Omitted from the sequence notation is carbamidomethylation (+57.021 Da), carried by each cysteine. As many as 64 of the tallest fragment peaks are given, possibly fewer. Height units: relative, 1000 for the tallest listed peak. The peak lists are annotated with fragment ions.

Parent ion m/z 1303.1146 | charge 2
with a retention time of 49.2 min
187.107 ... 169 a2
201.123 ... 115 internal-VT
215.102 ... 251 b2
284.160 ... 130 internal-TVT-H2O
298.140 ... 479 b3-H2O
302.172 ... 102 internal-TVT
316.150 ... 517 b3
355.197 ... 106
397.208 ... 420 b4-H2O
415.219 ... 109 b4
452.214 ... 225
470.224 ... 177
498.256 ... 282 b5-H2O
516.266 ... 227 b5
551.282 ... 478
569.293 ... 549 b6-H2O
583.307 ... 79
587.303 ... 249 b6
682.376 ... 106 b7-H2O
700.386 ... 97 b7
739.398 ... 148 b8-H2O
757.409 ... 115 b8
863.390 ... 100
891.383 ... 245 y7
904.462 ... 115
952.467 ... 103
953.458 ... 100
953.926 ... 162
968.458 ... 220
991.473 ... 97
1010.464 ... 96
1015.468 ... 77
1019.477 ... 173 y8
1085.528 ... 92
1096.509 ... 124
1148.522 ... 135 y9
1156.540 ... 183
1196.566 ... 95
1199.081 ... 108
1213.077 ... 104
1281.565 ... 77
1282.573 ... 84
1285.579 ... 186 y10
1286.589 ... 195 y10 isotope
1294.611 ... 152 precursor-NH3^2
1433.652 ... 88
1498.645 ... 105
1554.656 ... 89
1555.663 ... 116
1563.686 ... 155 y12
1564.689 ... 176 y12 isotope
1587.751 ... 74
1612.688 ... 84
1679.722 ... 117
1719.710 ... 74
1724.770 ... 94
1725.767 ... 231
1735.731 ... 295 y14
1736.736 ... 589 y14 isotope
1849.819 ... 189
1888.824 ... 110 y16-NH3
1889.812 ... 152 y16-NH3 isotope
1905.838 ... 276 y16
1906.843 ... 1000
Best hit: DVTVTAIGIGDMFHEKHESENLY
Estimated confidence: 0.99
Alternative assignments: n/a
Elemental formula: C114H173N29O39S
Source protein: Collagen alpha-2(VI) chain (COL6A2, P12110)
Position in protein: 751-773
Cleavage: one end was not made by the enzyme

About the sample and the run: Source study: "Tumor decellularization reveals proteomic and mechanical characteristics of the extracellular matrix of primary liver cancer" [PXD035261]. Species: Homo sapiens. Digestion of the proteins employed trypsin. Spectra were acquired by HCD fragmentation; the instrument was Orbitrap Fusion Lumos.